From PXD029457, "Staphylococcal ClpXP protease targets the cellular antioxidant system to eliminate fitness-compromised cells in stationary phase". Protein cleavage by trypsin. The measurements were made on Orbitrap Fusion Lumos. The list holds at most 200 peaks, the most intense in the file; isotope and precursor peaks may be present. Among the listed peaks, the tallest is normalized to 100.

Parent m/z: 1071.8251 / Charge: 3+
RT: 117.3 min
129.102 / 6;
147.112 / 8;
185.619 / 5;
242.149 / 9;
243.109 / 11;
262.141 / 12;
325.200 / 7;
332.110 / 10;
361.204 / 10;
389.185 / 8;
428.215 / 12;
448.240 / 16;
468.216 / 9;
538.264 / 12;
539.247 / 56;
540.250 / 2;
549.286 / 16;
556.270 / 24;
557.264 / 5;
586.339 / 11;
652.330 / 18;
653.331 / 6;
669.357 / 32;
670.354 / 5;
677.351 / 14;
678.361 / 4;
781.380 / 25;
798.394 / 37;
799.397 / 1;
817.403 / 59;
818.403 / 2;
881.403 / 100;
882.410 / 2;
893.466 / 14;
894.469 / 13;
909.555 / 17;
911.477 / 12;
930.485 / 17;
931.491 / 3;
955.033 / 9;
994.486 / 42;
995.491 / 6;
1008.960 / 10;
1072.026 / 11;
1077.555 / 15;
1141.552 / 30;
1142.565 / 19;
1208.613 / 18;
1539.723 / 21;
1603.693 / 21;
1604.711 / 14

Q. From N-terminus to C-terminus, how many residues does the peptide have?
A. Its length is 30 residues.

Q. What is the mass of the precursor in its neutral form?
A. Computed: 3212.453 Da. Method: (m/z − 1.00728) × 3.

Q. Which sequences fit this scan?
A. QLENAIEIAGNAGDDVSEDMFIGM[+15.9949]QTSVDK - 99%

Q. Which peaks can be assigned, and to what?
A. 881.403 y8, 817.403 y8-CH4SO, 539.247 b5-NH3, 994.486 y9, 798.394 b7, 669.357 b6, 1141.552 y10, 781.380 b7-NH3, 556.270 b5, 1603.693 y14, 1142.565 y10+i, 652.330 b6-NH3, 930.485 y9-CH4SO, 448.240 y4, 549.286 y5, 1077.555 y10-CH4SO, 677.351 y6, 893.466 b8-H2O, 894.469 b8-H2O+i, 428.215 internal LENA, 262.141 y2, 538.264 b5-H2O, 911.477 b8, 243.109 internal AGN, 332.110 internal SED, 361.204 y3, 242.149 b2, 147.112 y1, 129.102 y1-H2O, 995.491 y9+i, 653.331 b6-NH3+i, 670.354 b6+i, 931.491 y9-CH4SO+i, 540.250 b5-NH3+i, 882.410 y8+i, 818.403 y8-CH4SO+i, 799.397 b7+i